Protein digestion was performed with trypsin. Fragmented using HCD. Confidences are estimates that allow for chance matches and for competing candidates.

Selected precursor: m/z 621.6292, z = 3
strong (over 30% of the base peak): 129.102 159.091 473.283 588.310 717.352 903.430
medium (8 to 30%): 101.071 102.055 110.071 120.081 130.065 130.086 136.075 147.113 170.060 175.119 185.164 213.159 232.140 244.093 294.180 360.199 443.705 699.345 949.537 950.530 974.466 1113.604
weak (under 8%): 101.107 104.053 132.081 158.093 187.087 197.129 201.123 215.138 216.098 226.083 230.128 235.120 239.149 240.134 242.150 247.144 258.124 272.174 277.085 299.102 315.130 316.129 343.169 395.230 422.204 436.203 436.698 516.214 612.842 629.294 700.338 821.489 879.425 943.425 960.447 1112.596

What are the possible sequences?
#1 QKM(ox)ELNEAWEDLQGR (99%)

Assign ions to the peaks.
a1 (101.071); imm(K) (101.107); imm(E) (102.055); imm(M) (104.053); b2-18^2 (120.081); y1-17 (158.093); imm(W) (159.091); y1 (175.119); int. NE-28 (216.098); int. NE-18 (226.083); int. AW-28 (230.128); y2 (232.140); b2-18 (239.149); b2-17 (240.134); int. LQ (242.150); int. NE (244.093); int. AW (258.124); int. M(ox)E (277.085); int. NEA (315.130); int. WE (316.129); y3-17 (343.169); y3 (360.199); b7-18^2 (436.203); b7-17^2 (436.698); y7-17^2 (443.705); y4 (473.283); b4-17 (516.214); y5 (588.310); b5-17 (629.294); y6-18 (699.345); y6 (717.352); y7 (903.430); b8-17 (943.425); b8 (960.447); y8 (974.466)